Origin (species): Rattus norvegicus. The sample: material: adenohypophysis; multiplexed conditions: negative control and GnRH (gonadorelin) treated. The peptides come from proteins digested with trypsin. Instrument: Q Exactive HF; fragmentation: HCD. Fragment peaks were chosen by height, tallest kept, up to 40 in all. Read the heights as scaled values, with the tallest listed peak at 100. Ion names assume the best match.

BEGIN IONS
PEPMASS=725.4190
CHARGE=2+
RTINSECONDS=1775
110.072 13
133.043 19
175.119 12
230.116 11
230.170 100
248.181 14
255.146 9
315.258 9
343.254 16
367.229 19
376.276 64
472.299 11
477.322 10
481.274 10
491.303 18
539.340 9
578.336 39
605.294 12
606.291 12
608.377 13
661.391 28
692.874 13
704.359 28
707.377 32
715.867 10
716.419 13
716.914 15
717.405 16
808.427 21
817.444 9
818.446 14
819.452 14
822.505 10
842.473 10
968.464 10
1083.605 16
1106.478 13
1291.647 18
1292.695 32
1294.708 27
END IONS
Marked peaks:
  376.28 y1
  477.32 y2
  822.51 y5
  1083.61 y7
  367.23 b1
  481.27 b2
  842.47 b5
  716.42 precursor-H2O++
  110.07 H immonium
  230.17 tag ion
  716.91 precursor-H2O++ isotope
Candidate sequences: {"[TMT6plex]-HNFTIMTK[TMT6plex]": "99%"}
Intensity explained: 36% | Measured neutral mass: 1448.823 Da | Order not fixed by the main ion series: T4-I5